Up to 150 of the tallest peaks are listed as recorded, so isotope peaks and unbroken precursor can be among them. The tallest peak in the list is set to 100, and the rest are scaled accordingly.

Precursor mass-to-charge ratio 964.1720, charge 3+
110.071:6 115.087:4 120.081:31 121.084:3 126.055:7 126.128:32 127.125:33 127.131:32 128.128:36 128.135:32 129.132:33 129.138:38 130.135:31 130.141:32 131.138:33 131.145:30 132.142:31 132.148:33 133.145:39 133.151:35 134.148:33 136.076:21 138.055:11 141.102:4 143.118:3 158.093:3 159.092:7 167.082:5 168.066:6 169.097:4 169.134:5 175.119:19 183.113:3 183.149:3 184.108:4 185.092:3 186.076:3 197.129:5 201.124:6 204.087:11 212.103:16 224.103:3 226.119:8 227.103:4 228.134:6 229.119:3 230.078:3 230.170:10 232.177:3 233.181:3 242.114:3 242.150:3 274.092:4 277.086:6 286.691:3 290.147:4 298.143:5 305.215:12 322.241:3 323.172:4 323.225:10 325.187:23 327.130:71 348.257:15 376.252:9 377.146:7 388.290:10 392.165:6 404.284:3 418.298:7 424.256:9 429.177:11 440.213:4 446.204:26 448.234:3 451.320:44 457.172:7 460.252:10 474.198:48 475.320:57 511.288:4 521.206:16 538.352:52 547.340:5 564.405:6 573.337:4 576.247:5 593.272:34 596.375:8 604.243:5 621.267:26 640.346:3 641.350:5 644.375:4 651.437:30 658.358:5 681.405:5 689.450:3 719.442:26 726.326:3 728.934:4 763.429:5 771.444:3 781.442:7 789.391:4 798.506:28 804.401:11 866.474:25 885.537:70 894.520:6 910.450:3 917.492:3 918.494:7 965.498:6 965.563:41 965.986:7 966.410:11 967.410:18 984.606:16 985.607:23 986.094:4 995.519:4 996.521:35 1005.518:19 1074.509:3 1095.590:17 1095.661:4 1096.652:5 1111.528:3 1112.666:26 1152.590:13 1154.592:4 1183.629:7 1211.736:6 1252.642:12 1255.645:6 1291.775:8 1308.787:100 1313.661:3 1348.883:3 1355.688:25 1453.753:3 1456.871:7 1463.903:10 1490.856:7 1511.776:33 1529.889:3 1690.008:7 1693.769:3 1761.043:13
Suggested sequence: [TMTpro]-AVPFM[Oxidation]EVSSLGVTTFSLC[Carbamidomethyl]ALGIDR
Est. probability: 99%
PTMs: a TMTpro tag on the N-terminus, oxidation on M5 and carbamidomethylation on C18
Calculated monoisotopic mass: 2889.4941 Da
Cleavages seen: 13 of 23
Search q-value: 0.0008
Protein match: G-protein coupled receptor 37-like 1 (Gpr37l1, Q9QYC5)
Peak assignments: 175.12 -> y1; 290.15 -> y2; 460.25 -> y4; 573.34 -> y5; 644.38 -> y6; 804.40 -> y7; 917.49 -> y8; 1252.64 -> y11; 376.25 -> b1; 475.32 -> b2; 719.44 -> b4; 866.47 -> b5; 995.52 -> b6; 158.09 -> y1-NH3; 348.26 -> a1; 120.08 -> Imm-F; 305.22 -> cleaved tag; 126.13 -> reporter ion; 127.13 -> reporter ion; 127.13 -> reporter ion; 128.13 -> reporter ion; 128.14 -> reporter ion; 129.13 -> reporter ion; 129.14 -> reporter ion; 130.14 -> reporter ion; 130.14 -> reporter ion; 131.14 -> reporter ion; 131.15 -> reporter ion; 132.14 -> reporter ion; 132.15 -> reporter ion; 133.15 -> reporter ion; 133.15 -> reporter ion; 134.15 -> reporter ion; 121.08 -> Imm-F M+1

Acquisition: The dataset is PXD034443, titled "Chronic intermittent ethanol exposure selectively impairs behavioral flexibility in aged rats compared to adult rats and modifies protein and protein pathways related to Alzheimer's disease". The sample material stems from Rattus norvegicus. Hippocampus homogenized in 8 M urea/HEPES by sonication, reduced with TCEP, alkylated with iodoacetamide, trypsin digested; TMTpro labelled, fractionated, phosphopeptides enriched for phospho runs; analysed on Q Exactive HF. Sample conditions: material: hippocampus; time: young adult (8 weeks old at start); tmt mix: ethanol gavage and water gavage rats; fraction: 13. Cleavage enzyme: trypsin. Acquired on Q Exactive HF.